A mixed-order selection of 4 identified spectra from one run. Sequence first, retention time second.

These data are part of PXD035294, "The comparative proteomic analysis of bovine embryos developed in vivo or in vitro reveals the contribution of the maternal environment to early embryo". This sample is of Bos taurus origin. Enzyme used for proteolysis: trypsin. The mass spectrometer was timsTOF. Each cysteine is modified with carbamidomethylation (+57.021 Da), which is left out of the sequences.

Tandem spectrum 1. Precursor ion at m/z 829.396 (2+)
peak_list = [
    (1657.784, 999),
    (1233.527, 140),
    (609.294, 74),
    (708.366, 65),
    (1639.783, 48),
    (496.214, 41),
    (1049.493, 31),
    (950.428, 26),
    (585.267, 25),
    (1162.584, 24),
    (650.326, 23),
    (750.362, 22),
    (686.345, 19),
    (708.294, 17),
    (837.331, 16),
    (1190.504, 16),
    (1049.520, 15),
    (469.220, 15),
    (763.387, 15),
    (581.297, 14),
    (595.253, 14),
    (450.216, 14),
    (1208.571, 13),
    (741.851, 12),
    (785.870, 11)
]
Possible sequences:
1. SAEAHLVLEEESSEK (confidence 0.99)
Identified fragments:
mz,ion
450.22,y4
708.29,y6
837.33,y7
950.43,y8
1049.49,y9
1162.58,y10
650.33,y11(2+)
750.36,y13(2+)
785.87,y14(2+)
496.21,b5
609.29,b6
708.37,b7
1208.57,b11
741.85,y13-17(2+)
581.30,a6
1657.78,precursor
RT: 28.4 min

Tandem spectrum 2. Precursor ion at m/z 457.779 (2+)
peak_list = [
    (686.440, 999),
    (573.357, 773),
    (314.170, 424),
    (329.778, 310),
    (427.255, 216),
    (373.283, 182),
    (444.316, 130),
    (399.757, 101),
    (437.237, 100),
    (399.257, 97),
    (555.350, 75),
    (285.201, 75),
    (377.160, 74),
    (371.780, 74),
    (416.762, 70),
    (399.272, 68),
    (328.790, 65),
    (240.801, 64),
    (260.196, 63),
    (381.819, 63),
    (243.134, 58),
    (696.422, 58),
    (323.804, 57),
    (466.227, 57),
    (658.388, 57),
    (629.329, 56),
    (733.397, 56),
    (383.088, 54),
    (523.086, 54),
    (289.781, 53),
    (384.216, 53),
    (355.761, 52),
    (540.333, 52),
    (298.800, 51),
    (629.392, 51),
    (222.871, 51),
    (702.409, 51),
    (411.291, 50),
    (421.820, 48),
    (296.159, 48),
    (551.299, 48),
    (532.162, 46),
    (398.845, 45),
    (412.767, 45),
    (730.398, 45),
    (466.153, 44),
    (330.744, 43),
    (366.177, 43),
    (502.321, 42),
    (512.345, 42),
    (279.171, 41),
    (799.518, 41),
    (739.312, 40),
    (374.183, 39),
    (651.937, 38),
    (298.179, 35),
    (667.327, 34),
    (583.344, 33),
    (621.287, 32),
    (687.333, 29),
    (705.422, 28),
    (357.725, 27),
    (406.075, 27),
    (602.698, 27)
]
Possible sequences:
1. DIIEALLK (confidence 0.99)
Identified fragments:
mz,ion
260.20,y2
373.28,y3
444.32,y4
573.36,y5
686.44,y6
799.52,y7
555.35,y5-18
296.16,int IEA-18
314.17,int IEA
427.26,int IIEA
RT: 78.4 min

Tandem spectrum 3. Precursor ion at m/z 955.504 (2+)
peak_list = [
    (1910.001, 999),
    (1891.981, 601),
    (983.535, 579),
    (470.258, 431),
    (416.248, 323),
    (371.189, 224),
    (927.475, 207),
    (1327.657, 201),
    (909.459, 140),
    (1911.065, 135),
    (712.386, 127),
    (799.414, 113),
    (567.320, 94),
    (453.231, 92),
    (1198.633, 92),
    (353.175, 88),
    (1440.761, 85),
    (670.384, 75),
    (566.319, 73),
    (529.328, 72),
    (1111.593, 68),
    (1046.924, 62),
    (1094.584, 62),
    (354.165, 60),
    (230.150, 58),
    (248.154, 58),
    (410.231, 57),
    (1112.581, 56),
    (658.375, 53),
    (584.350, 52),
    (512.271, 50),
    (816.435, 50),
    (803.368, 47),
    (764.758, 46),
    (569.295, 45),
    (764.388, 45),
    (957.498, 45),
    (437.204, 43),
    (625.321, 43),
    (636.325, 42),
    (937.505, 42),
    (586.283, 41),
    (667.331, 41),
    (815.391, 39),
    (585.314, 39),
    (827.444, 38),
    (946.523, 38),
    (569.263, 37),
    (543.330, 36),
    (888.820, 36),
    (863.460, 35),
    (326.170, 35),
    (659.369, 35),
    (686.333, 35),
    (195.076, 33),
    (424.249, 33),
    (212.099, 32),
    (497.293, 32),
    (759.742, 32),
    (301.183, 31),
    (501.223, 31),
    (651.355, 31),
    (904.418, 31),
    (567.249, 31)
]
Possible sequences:
1. QELVIESQPVEELPATK (confidence 0.99)
Identified fragments:
mz,ion
416.25,y4
529.33,y5
658.38,y6
983.54,y9
1111.59,y10
1198.63,y11
1327.66,y12
1440.76,y13
371.19,b3
470.26,b4
712.39,b6
799.41,b7
927.48,b8
230.15,y2-18
301.18,y3-18
353.18,b3-18
354.17,b3-17
453.23,b4-17
566.32,b5-17
909.46,b8-18
1910.00,precursor
326.17,int PVE
RT: 63.5 min

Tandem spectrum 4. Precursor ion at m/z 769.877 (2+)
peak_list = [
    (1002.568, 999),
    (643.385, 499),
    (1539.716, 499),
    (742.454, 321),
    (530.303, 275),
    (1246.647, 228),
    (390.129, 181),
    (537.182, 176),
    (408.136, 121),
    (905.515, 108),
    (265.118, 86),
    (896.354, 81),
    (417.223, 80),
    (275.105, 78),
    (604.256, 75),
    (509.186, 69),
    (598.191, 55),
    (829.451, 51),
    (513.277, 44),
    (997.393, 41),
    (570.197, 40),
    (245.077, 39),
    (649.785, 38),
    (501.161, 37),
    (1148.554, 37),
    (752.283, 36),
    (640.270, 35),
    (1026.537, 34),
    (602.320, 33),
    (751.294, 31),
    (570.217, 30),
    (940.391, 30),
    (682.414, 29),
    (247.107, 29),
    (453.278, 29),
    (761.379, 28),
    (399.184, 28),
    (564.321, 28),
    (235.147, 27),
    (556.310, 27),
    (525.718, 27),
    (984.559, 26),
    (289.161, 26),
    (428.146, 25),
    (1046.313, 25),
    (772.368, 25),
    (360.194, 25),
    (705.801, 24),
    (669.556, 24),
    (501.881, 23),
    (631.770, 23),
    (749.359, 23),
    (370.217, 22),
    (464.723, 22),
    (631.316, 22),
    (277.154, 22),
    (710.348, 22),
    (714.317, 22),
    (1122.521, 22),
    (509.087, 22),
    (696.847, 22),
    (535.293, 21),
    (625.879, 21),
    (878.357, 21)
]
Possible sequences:
1. EYDEPYVLLQNR (confidence 0.99)
Identified fragments:
mz,ion
289.16,y2
417.22,y3
530.30,y4
643.39,y5
742.45,y6
905.52,y7
1002.57,y8
1246.65,y10
408.14,b3
537.18,b4
896.35,b7
1122.52,b9
513.28,y4-17
696.85,y11-17(2+)
275.11,b2-18
390.13,b3-18
878.36,b7-18
265.12,a2
509.19,a4
245.08,int DE
RT: 62.5 min